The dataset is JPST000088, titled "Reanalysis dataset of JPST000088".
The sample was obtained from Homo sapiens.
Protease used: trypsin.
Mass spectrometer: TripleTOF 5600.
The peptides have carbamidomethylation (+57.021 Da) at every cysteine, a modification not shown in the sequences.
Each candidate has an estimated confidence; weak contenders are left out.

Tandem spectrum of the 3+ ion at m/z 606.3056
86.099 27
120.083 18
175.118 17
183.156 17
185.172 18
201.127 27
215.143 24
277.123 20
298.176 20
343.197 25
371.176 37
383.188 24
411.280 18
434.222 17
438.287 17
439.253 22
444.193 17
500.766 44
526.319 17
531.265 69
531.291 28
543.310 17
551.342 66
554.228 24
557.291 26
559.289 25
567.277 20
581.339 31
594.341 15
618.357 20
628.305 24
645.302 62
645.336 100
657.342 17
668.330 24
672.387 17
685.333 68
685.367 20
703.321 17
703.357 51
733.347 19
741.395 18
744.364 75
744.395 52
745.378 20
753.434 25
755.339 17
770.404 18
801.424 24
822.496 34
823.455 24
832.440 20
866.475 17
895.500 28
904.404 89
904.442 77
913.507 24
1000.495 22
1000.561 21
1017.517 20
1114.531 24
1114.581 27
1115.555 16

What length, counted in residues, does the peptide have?
The peptide has 15 residues.

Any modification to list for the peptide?
No, nothing to report.

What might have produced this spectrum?
QLTLSCPLCVNPVCR
Confidence: 99%

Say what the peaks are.
y(1) at 175.118, y(3) at 434.222, y(4) at 531.265, y(5) at 645.302, y(6) at 744.395, y(7) at 904.404, y(9) at 1114.531, b(3) at 343.197, b(5) at 543.310, b(6) at 703.357, y(7)-NH3++ at 444.193, b(4)-NH3 at 439.253, b(6)-H2O at 685.333, internal CPL at 371.176, imm. L/I at 86.099

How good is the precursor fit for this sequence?
The deviation from the calculated m/z of 606.3004 is +8.6 ppm.

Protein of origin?
Ferrochelatase, mitochondrial (FECH, P22830), residues 398 to 412.

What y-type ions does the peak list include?
y1, y3, y4, y5, y6, y7 and y9.